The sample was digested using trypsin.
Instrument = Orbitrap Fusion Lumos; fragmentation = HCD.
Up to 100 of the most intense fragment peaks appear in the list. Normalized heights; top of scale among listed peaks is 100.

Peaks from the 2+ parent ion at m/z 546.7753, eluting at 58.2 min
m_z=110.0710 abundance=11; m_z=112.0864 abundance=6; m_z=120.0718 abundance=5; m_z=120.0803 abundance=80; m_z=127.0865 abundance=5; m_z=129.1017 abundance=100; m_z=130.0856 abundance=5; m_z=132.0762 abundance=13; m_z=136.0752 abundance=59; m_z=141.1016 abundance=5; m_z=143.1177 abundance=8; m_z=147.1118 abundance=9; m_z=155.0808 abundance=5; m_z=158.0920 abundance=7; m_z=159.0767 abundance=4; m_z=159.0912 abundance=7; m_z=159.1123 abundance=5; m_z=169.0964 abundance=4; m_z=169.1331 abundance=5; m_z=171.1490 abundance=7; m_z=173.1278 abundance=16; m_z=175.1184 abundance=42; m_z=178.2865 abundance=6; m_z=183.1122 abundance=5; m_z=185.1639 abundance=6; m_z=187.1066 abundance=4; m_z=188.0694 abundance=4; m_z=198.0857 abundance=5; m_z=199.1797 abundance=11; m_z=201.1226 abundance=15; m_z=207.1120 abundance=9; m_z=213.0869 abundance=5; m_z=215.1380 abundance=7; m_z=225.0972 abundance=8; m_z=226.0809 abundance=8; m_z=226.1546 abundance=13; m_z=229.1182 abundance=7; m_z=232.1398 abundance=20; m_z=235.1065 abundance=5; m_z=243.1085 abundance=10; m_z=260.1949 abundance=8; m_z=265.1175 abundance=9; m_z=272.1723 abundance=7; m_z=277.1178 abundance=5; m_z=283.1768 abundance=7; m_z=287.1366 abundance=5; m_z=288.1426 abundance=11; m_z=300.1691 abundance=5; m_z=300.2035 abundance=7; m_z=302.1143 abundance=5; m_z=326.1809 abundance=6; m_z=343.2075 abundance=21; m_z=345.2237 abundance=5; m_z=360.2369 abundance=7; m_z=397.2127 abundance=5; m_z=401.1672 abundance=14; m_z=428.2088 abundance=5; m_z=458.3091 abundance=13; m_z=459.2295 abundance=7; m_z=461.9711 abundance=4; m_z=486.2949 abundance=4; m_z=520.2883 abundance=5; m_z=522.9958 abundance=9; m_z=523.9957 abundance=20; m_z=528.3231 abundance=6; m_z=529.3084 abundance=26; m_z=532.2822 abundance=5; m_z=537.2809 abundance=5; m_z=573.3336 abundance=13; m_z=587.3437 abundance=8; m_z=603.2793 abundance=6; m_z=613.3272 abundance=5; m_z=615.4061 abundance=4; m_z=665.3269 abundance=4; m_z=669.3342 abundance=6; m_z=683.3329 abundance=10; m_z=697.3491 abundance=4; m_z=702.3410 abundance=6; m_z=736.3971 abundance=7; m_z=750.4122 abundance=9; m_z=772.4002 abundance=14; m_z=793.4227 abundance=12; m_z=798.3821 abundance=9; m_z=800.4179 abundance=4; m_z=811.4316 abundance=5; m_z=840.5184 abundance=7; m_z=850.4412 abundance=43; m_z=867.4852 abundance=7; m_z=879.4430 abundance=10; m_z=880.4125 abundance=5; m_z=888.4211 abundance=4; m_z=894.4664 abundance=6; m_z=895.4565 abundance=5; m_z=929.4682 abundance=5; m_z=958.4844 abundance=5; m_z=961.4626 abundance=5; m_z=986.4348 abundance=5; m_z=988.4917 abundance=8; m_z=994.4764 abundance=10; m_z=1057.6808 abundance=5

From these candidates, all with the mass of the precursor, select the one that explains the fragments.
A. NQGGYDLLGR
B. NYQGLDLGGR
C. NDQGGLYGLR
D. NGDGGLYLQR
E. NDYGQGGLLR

Choice A (NQGGYDLLGR). Matches (b and y ions) = 10 for A, 2 for B, 2 for C, 1 for D and 2 for E.

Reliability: 99%
What each peak is: 112.09 [R-NH3 immonium], 136.08 [Y immonium], 158.09 [y1-NH3], 175.12 [y1], 225.10 [b2-H2O], 226.08 [b2-NH3], 232.14 [y2], 243.11 [b2], 345.22 [y3], 397.21 [y7^2+], 458.31 [y4], 573.33 [y5], 736.40 [y6], 793.42 [y7], 850.44 [y8], 961.46 [y9-NH3]